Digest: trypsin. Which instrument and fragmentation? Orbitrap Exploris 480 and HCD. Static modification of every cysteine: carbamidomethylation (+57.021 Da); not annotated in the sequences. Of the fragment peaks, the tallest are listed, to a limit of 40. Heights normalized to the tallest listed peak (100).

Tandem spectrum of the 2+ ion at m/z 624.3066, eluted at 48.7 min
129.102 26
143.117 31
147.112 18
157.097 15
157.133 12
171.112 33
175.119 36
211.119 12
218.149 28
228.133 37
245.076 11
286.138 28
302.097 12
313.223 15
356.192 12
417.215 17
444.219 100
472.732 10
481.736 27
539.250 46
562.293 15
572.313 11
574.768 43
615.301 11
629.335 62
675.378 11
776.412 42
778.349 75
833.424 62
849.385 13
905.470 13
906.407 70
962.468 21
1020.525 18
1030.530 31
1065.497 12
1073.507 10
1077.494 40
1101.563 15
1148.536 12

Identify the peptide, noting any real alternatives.
VADEGFGKPGDR
Confidence: firm, 99%

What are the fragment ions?
175.119 [y1], 444.219 [y4], 572.313 [y5], 629.335 [y6], 833.424 [y8], 417.215 [y8(2+)], 962.468 [y9], 481.736 [y9(2+)], 1077.494 [y10], 539.250 [y10(2+)], 1148.536 [y11], 574.768 [y11(2+)], 171.112 [b2], 286.138 [b3], 472.732 [y9-H2O(2+)], 143.117 [a2], 615.301 [prec-H2O(2+)], 245.076 [int(DE)], 302.097 [int(DEG)]